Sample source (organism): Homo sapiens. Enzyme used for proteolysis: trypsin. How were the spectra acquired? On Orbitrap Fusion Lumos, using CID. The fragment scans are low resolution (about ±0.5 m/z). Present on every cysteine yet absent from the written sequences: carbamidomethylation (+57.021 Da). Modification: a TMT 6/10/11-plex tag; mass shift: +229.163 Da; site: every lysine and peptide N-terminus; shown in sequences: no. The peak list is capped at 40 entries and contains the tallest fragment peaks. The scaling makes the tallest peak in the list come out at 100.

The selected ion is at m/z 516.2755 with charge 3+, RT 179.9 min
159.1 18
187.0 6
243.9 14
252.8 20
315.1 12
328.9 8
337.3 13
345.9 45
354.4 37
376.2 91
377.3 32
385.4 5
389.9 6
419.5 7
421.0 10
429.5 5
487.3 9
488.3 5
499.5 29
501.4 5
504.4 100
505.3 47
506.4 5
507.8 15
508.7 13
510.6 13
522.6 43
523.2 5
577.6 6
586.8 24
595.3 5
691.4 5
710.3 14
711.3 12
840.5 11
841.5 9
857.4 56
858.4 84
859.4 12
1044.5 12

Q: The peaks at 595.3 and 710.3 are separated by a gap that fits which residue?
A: The residue mass of aspartate (D) is 115.0, which matches the gap of 115.0.

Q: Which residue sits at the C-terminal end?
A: K = lysine.

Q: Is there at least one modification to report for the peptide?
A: None.

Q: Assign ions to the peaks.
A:
y1	376.2
y2	504.4
y2 2+	252.8
y3 2+	345.9
y4 2+	419.5
b3	595.3
b4	710.3
b5	857.4
b5 2+	429.5
b6 2+	522.6
y2-NH3	487.3
prec-H2O 3+	510.6
Imm-W	159.1

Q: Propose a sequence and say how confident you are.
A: FSMDFWQK
Reliability: confident, 99%

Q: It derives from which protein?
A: Polycomb protein EED (EED, O75530), residues 368 to 375.

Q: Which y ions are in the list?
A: y1, y2, y3 and y4.